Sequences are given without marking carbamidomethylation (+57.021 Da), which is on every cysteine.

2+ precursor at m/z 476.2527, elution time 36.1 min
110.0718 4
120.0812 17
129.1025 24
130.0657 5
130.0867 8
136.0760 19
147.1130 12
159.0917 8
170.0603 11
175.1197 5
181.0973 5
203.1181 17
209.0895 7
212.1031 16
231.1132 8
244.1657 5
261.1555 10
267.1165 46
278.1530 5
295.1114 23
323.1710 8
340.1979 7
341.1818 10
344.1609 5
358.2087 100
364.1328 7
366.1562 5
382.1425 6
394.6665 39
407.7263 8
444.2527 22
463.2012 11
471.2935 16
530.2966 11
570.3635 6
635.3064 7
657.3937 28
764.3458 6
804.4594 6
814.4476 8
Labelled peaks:
147.1130 → y1
261.1555 → y2
358.2087 → y3
471.2935 → y4
570.3635 → y5
657.3937 → y6
804.4594 → y7
295.1114 → b2
382.1425 → b3
129.1025 → y1-18
130.0867 → y1-17
340.1979 → y3-18
341.1818 → y3-17
231.1132 → b2-64
364.1328 → b3-18
463.2012 → b4-18
530.2966 → b5-64
267.1165 → a2
444.2527 → p-64^2+
212.1031 → internal PN
120.0812 → imm. F
Possible sequences:
* M[+15.9949]FSVIPNK [secure]
PTMs: oxidation on M1
Monoisotopic mass: 950.4895 Da
Share of listed intensity explained: 69%
Protein match: Carbohydrate sulfotransferase 15 (CHST15, Q7LFX5)
Taxon: Homo sapiens
Observed mass: 950.491 Da

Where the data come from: The sample was sourced from Homo sapiens. Fragment ions were generated by HCD.